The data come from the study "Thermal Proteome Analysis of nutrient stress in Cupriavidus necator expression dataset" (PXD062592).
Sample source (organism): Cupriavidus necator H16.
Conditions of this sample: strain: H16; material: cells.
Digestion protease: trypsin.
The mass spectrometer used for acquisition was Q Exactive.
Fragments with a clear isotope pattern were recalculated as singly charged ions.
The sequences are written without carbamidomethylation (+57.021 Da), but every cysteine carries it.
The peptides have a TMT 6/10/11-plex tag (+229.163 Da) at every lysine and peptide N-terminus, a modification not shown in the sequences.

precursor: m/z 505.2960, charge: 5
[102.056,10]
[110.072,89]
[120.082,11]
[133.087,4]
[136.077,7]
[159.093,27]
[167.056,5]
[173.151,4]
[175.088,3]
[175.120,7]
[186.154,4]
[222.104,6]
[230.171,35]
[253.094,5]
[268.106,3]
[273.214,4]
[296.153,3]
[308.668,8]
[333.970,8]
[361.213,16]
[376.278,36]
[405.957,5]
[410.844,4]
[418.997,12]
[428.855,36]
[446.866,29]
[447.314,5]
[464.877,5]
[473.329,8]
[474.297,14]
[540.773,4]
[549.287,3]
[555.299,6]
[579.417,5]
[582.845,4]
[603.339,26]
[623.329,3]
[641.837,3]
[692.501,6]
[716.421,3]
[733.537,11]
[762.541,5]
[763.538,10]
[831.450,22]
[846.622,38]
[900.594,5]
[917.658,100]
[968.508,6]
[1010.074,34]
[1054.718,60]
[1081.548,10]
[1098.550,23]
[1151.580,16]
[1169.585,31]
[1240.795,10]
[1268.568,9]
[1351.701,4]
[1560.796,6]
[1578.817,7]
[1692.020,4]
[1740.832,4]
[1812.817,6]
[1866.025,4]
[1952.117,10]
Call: MIELDH(ox)NALWHALKK
Chance of being right: 0.99
Modifications: oxidation on H6; Bonds covered: 13 of 14; From protein: Large ribosomal subunit protein bL25 (rplY, Q0KEP9); Species: Cupriavidus necator; Precursor neutral mass: 2521.444 Da
Labelled peaks: 102.056 (E immonium), 110.072 (H immonium), 159.093 (W immonium), 230.171 (cleaved tag), 268.106 (internal-H(ox)N), 361.213 (b1), 376.278 (y1), 474.297 (b2), 540.773 (b7-H2O(2+)), 603.339 (b3), 641.837 (b9(2+)), 716.421 (b4), 733.537 (y2), 831.450 (b5), 846.622 (y3), 917.658 (y4), 1054.718 (y5), 1098.550 (b7), 1151.580 (b8-H2O), 1169.585 (b8), 1240.795 (y6), 1692.020 (y10)